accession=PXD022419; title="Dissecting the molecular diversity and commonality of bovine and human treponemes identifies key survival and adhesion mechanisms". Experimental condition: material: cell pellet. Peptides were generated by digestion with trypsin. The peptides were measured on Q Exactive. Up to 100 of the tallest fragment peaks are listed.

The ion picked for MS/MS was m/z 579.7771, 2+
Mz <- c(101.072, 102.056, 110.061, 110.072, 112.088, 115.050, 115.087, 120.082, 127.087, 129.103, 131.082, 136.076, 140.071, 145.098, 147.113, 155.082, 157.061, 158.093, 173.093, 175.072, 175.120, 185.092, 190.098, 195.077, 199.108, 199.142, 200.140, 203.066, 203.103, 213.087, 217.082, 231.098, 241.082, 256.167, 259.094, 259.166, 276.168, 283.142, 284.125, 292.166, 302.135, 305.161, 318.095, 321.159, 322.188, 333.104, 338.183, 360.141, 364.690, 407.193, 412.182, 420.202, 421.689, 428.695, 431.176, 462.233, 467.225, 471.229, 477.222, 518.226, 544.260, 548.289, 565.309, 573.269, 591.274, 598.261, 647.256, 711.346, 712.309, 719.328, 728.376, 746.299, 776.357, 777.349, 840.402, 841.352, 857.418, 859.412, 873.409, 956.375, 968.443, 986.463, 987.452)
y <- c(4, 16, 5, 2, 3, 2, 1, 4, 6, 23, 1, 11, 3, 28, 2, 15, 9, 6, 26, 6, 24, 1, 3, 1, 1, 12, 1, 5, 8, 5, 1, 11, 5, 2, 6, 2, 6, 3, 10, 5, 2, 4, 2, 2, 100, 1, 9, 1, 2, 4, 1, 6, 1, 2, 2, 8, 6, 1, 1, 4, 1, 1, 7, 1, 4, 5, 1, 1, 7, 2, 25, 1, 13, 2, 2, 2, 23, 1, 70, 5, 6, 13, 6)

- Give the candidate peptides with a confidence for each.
  ATEEYKDFR (prob. 99%)

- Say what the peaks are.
  E immonium = 102.056, R-NH3 immonium = 112.088, F immonium = 120.082, Y immonium = 136.076, a2 = 145.098, b2-H2O = 155.082, y1-NH3 = 158.093, b2 = 173.093, y1 = 175.120, internal TE-CO = 203.103, internal TE-H2O = 213.087, internal TE = 231.098, internal EE-H2O = 241.082, internal EE = 259.094, b3-H2O = 284.125, internal YK = 292.166, b3 = 302.135, y2-NH3 = 305.161, y2 = 322.188, internal TEE = 360.141, y5++ = 364.690, internal YKD = 407.193, y6-H2O++ = 420.202, b4 = 431.176, y8++ = 544.260, y4-NH3 = 548.289, y4 = 565.309, y5-NH3 = 711.346, y5 = 728.376, y6-NH3 = 840.402, y6 = 857.418, y7-H2O = 968.443, y7 = 986.463
Likely interfering peptide: SDDENMEYR [z=2] - b2 = 203.066, b3 = 318.095, y2 = 338.183, y3 = 467.225, y5 = 712.309, y6 = 841.352, y7 = 956.375